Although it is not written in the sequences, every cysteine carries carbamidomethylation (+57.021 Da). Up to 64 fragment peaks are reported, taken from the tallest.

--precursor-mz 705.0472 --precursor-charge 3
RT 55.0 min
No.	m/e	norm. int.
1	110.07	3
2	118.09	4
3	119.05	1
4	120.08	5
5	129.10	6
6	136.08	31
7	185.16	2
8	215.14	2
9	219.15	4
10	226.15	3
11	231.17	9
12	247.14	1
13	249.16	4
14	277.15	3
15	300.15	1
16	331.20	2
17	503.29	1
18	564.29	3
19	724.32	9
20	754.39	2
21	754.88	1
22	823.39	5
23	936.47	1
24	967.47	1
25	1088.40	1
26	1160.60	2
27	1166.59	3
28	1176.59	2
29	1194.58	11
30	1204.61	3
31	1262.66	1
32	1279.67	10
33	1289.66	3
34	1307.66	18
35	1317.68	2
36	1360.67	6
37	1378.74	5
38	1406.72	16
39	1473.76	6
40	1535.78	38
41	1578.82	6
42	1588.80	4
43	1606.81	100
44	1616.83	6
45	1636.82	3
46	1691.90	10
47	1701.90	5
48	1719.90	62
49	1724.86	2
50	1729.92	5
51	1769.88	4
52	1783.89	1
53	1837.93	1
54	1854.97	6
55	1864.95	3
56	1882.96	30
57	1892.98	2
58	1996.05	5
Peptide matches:
1) FVKQHLCGSHLVEALYLV [secure, 99%]
PTMs: only the fixed ones; Chemical formula: C98H153N25O25S; Monoisotopic mass: 2112.1190 Da; Cleavages seen: 11 of 17; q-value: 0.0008; Protein match: Insulin-2 (Ins2, P01326); Location: 25-42; Organism: Mus musculus; Precursor neutral mass: 2112.120 Da; Residues whose order the peaks leave open: F1-V2, K3-Q4, L6-H10
Fragment annotation: {"y1": 118.09, "y2": 231.17, "y13": 1473.76, "b2": 247.14, "b4": 503.29, "b10": 1194.58, "b11": 1307.66, "b12": 1406.72, "b13": 1535.78, "b14": 1606.81, "b15": 1719.90, "b16": 1882.96, "b17": 1996.05, "b11-18": 1289.66, "b14-18": 1588.80, "b15-18": 1701.90, "b16-18": 1864.95, "a2": 219.15, "a10": 1166.59, "a11": 1279.67, "a12": 1378.74, "a14": 1578.82, "a15": 1691.90, "a16": 1854.97, "internal-LY-28": 249.16, "internal-LY": 277.15, "internal-VEA": 300.15, "H immonium": 110.07, "F immonium": 120.08, "Y immonium": 136.08}

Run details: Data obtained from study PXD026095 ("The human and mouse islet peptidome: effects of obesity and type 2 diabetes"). Organisms in this study: Homo sapiens and Mus musculus. Proteolytic digestion was not part of the sample preparation. Recorded on Q Exactive.